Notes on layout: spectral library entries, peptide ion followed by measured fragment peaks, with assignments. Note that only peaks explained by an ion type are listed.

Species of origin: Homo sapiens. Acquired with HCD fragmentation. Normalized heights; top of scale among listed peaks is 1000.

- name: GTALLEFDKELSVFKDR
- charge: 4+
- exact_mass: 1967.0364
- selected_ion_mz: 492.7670
          MZ         Int.        label
--------------------------------------
     120.081          379        Imm-F
     131.082          571           a2
     141.066          405       b2-H2O
     157.134          751    int AL-CO
     159.077          434           b2
     175.120          411           y1
     185.129          389       int AL
     199.181          356    int LL-CO
     212.104          468       b3-H2O
     215.140          302    int LE-CO
     227.176          176       int LL
     230.115           73           b3
     243.135          312       int LE
     244.130          114       int DK
     283.159          205         y4^2
     290.147          204           y2
     298.213          100      int ALL
     332.694           82         y5^2
     376.209          113         y6^2
     391.201           77      int FDK
     418.242          454           y3
     432.753           82         y7^2
     461.915          149        y11^3
     488.266          247         b9^2
     488.516          274      p-NH3^4
     497.273           68         y8^2
     504.930          130        y12^3
     520.243          132     int EFDK
     542.625          584        y13^3
     561.322          421         y9^2
     565.312          990           y4
     580.321          253        y14^3
     603.999          189        y15^3
     618.836          313        y10^2
     664.381          309           y5
     683.367           72    y11-H2O^2
     692.370          873        y11^2
     747.886          375    y12-H2O^2
     748.386          412 y12-H2O^2 isotope
     751.413          698           y6
     756.891         1000        y12^2
     813.433          868        y13^2
     864.497          468           y7
     993.540          426           y8
    1121.633          105           y9
    1236.669           82          y10
Estimated confidence: 99%